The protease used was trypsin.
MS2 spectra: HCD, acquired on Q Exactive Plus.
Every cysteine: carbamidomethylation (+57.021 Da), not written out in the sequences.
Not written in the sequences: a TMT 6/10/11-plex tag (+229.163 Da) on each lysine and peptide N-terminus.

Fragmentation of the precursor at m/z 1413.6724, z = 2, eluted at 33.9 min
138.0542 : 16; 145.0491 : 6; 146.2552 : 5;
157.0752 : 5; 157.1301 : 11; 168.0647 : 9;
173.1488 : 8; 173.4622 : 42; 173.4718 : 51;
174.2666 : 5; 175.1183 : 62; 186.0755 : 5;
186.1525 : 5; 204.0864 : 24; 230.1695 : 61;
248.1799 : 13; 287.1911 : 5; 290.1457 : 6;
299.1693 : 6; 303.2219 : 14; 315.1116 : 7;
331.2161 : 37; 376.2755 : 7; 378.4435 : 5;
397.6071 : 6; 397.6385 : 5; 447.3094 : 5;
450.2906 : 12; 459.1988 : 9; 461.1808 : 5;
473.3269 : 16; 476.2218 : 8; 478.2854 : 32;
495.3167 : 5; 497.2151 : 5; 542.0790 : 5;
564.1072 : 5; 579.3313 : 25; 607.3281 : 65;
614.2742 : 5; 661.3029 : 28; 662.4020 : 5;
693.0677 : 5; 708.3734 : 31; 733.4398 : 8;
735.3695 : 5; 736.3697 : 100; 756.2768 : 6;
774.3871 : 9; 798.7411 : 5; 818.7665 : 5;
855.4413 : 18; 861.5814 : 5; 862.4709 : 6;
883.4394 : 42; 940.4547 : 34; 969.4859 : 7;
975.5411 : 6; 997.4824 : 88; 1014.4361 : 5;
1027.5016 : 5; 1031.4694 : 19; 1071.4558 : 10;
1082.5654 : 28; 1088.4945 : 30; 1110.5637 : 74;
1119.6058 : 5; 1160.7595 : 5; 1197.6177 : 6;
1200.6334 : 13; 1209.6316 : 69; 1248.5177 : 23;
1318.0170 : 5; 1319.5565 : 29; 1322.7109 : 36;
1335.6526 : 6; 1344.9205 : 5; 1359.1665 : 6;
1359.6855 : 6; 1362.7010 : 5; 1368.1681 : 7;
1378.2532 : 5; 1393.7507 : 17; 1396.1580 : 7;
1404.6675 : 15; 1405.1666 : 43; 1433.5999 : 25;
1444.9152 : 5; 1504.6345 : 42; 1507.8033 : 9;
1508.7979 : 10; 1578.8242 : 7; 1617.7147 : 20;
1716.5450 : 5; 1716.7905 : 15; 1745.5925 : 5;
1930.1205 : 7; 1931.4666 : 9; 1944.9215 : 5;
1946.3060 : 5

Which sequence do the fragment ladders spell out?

Charge 2+ and m/z 1413.6724 put the neutral mass of the precursor at 2825.330 Da.

Reading from the C-terminal end, the y series starts at water plus a proton (19.018):
y1 175.1183: +156.1005 = R
y2 290.1457: +115.0274 = D
y3 476.2218: +186.0761 = W
y5 661.3029: +185.0811 = tentatively A + N, or G + Q, order unknown
y6 774.3871: +113.0842 = L/I
y8 1031.4694: +257.0823 = tentatively C(+57.02) + P, or E + Q, order unknown
y9 1088.4945: +57.0251 = G
y10 1248.5177: +160.0232 = C(+57.02)
y11 1319.5565: +71.0388 = A
y12 1433.5999: +114.0434 = N
y13 1504.6345: +71.0346 = A
y14 1617.7147: +113.0802 = L/I
y15 1716.7905: +99.0758 = V
Intact peptide (MH+) less the final y ion: 1109.55 = a gap that this step does not resolve

b-ion ladder, read starting at the N-terminus, from a single proton (1.007):
b1 331.2161: +330.2088 = T with the terminal +229.16
b2 478.2854: +147.0693 = F
b3 607.3281: +129.0427 = E
b4 736.3697: +129.0416 = E
b5 883.4394: +147.0697 = F
b6 940.4547: +57.0153 = G
b7 997.4824: +57.0277 = G
b8 1110.5637: +113.0813 = L/I
b9 1209.6316: +99.0679 = V
b10 1322.7109: +113.0793 = L/I
b11 1393.7507: +71.0398 = A
b12 1507.8033: +114.0526 = N
b13 1578.8242: +71.0209 = A

So far the sequence reads TFEEFGGLVLANACG[gap 257.0823]L[gap 185.0811]WDR, with masses in place of the unread parts. Each L may be isoleucine.

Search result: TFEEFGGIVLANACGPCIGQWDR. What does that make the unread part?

Gap 257.0823 -> PC[+57.0215] (257.083)
Gap 185.0811 -> GQ (185.080)
The peptide's calculated mass is 2825.347 Da.

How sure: confident, 99%
Peak assignments:
- 175.1183: y1
- 290.1457: y2
- 476.2218: y3
- 661.3029: y5
- 774.3871: y6
- 1031.4694: y8
- 1088.4945: y9
- 1248.5177: y10
- 1319.5565: y11
- 1433.5999: y12
- 1504.6345: y13
- 1617.7147: y14
- 1716.7905: y15
- 331.2161: b1
- 478.2854: b2
- 607.3281: b3
- 736.3697: b4
- 883.4394: b5
- 940.4547: b6
- 997.4824: b7
- 1110.5637: b8
- 1209.6316: b9
- 1322.7109: b10
- 1393.7507: b11
- 1507.8033: b12
- 1578.8242: b13
- 459.1988: y3-NH3
- 1014.4361: y8-NH3
- 1071.4558: y9-NH3
- 303.2219: a1
- 450.2906: a2
- 579.3313: a3
- 708.3734: a4
- 855.4413: a5
- 969.4859: a7
- 1082.5654: a8
- 1404.6675: prec-H2O²⁺
- 1405.1666: prec-NH3²⁺
- 299.1693: internal LAN
- 315.1116: internal CGP
- 230.1695: tag ion
- 1508.7979: b12 13C